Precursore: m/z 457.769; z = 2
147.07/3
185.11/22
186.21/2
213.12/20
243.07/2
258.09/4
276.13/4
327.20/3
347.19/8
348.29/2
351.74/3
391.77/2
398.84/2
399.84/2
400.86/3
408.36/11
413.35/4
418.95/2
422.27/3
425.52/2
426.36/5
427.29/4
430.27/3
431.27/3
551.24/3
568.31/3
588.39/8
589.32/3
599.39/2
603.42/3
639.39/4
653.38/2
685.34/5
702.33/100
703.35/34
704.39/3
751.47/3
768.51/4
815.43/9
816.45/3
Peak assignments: 147.07: y1, 276.13: y2, 347.19: y3, 588.39: y5, 702.33: y6, 351.74: y6++, 815.43: y7, 408.36: y7++, 213.12: b2, 327.20: b3, 568.31: b5, 639.39: b6, 768.51: b7, 258.09: y2-H2O, 685.34: y6-NH3, 551.24: b5-NH3, 751.47: b7-NH3, 185.11: a2, 589.32: y5 M+1, 703.35: y6 M+1, 816.45: y7 M+1
Proposed peptide: VLNQLAEK
Match confidence: 98%
Mods: none | Chemical formula: C40H71N11O13 | Backbone bonds with an ion: 6 of 7 | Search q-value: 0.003

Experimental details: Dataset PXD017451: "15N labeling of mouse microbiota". The sample: organism: Mus musculus gut microbiota; material: stool; treatment: 15N-labelled diet; mixture: labelled sample plus unlabelled day 0 reference. The sample was digested using trypsin. The spectra come from LTQ Orbitrap Elite, and fragmentation was by CID. Fragment masses are of low resolution, good to about 0.5 m/z.